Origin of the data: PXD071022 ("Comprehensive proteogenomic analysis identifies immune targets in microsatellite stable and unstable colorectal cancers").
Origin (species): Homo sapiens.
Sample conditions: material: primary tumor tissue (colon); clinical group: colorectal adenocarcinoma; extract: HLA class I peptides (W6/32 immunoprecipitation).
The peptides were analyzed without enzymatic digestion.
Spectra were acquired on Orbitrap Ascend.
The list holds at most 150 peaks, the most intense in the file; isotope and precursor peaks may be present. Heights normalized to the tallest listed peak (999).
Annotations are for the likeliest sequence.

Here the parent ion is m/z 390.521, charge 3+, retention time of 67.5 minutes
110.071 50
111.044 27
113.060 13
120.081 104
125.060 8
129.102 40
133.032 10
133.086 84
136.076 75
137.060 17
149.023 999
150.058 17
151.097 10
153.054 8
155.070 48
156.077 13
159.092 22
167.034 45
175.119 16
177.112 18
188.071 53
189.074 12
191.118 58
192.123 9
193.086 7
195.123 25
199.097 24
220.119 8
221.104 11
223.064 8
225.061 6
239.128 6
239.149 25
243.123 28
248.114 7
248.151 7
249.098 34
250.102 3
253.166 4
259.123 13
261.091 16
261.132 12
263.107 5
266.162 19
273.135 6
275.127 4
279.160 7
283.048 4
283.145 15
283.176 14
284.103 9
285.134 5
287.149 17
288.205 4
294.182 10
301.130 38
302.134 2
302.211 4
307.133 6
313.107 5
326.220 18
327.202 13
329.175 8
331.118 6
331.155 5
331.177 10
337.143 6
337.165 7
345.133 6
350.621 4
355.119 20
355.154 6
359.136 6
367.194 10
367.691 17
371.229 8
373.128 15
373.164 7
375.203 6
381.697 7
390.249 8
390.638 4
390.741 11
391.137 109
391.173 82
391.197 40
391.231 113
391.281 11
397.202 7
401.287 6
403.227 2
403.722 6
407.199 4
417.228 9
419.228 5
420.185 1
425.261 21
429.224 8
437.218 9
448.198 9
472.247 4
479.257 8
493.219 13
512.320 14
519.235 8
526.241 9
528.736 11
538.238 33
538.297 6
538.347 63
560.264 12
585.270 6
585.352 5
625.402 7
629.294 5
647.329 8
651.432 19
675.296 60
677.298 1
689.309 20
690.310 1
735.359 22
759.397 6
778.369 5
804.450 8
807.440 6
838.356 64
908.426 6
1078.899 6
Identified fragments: y1 (150.06); y4 (538.24); y5 (675.30); y6 (838.36); y7++ (493.22); y8++ (528.74); y2-H2O (261.09); H immonium (110.07); F immonium (120.08); Y immonium (136.08)
Leading candidate: IAFYHKMEM
ID confidence: high
Chemical formula: C54H80N12O13S2; Calculated mass: 1168.5409 Da; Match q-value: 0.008; Source protein: Sodium/hydrogen exchanger 1 (SLC9A1, P19634); Order not shown by the fragments: K6-E8